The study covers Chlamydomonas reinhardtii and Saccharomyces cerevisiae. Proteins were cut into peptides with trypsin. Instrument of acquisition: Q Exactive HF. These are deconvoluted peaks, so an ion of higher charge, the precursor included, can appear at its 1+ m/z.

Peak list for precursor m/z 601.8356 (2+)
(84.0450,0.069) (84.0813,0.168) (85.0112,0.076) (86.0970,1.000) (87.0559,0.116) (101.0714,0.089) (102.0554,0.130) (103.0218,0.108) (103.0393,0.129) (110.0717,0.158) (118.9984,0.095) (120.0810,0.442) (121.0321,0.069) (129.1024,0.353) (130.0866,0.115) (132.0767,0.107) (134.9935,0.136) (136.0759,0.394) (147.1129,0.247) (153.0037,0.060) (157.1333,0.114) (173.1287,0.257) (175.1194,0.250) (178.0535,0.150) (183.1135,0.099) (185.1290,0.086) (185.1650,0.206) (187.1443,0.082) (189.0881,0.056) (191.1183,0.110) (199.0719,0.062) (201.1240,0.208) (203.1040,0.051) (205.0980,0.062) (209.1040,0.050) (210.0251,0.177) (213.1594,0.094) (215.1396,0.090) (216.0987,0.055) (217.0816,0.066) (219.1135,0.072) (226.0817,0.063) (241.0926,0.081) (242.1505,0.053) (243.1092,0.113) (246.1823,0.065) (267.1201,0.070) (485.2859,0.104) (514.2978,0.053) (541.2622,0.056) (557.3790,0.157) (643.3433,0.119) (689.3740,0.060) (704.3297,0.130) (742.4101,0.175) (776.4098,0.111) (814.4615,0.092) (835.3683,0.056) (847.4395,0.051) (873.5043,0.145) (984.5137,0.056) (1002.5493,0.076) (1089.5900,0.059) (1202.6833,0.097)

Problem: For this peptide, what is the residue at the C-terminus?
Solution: Lysine, K.

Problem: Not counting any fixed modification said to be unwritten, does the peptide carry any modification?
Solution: No modifications to list.

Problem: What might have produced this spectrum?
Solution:
  LSESANELIVK (confidence 99%)

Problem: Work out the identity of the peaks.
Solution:
84.0450 → immonium E-H2O
84.0813 → immonium K-NH3
86.0970 → immonium L/I
87.0559 → immonium N
102.0554 → immonium E
129.1024 → y1-H2O
130.0866 → y1-NH3
147.1129 → y1
173.1287 → a2
183.1135 → b2-H2O
201.1240 → b2
246.1823 → y2
873.5043 → y8
1002.5493 → y9
1089.5900 → y10